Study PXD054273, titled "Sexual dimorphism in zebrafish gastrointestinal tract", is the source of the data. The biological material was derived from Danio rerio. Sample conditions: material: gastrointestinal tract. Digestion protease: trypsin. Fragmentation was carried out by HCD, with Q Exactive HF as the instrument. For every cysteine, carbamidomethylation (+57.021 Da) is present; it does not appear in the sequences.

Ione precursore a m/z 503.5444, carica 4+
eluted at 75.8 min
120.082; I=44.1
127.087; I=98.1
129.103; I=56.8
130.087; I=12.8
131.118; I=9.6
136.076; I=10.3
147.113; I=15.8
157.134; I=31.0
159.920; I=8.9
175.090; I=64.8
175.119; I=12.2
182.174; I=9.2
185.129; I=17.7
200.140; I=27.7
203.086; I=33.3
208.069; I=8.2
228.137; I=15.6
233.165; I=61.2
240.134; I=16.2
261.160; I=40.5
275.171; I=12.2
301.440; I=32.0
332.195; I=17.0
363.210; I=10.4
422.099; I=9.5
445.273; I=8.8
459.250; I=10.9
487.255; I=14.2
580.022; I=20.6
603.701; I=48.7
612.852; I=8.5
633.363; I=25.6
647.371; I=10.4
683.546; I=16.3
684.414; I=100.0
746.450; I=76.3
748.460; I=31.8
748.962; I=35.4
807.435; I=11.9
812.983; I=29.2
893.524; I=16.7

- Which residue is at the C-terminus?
  K = lysine.

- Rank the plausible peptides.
  AMALEKPQRPFLAILGGAK [confident, 99%]

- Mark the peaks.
  120.082: immonium F, 129.103: y1-H2O, 130.087: y1-NH3, 147.113: y1, 175.090: a2, 200.140: y2-H2O, 203.086: b2, 228.137: internal LGG, 275.171: y3, 332.195: y4, 445.273: y5, 580.022: y16³⁺, 603.701: y17³⁺, 647.371: y18³⁺, 684.414: y13²⁺, 748.460: y14²⁺, 748.962: y14²⁺ M+1, 812.983: y15²⁺

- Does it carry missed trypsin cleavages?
  No.

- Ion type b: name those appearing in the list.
  b2.

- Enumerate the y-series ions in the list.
  y1, y3, y4, y5, y13, y14, y15, y16, y17 and y18.